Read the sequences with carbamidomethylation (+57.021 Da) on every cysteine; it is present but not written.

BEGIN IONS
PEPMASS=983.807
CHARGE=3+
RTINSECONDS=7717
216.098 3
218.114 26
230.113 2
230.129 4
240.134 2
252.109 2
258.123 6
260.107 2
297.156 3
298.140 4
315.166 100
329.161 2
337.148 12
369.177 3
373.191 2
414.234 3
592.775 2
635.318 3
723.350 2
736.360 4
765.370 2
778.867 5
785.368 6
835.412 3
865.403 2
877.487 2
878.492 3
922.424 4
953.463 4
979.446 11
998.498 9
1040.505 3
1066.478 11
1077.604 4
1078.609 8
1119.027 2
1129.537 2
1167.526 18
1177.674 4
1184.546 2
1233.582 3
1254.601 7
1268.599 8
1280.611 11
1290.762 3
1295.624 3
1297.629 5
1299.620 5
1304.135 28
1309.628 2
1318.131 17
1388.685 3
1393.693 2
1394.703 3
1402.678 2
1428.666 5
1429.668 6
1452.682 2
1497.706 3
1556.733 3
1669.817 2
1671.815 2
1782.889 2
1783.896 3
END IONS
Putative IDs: no reliable match
Precursor neutral mass: 2948.399 Da

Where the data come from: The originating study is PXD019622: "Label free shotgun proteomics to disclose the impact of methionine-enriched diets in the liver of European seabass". The sample was sourced from Dicentrarchus labrax. Recorded for this sample: material: liver; time: 85 days of feeding. The proteins had been digested by trypsin. Analysis was carried out on Q Exactive.